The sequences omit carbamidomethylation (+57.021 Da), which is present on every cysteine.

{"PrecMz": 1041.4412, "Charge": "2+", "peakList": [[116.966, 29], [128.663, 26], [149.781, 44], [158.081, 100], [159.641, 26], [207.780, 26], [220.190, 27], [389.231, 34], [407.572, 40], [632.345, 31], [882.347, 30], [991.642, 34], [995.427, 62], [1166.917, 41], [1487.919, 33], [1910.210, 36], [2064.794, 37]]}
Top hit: SEVNDDQDAILCEASCQK
Reliability: about even
What each peak is:
- 882.347: y_7+
- 995.427: y_8+

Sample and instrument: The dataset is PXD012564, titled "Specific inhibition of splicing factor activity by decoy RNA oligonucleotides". Biological source: Homo sapiens. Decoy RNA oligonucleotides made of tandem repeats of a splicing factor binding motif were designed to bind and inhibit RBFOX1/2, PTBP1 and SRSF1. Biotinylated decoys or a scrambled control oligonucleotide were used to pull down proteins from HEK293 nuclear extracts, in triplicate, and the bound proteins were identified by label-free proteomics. Sample details: strain: HEK293; material: nuclear extract; extract: biotinylated RNA oligonucleotide pull-down. The protein sample was treated with trypsin for digestion. Measured on Q Exactive. Multiply charged fragments may be listed at their singly charged m/z, since the data were charge-deconvoluted.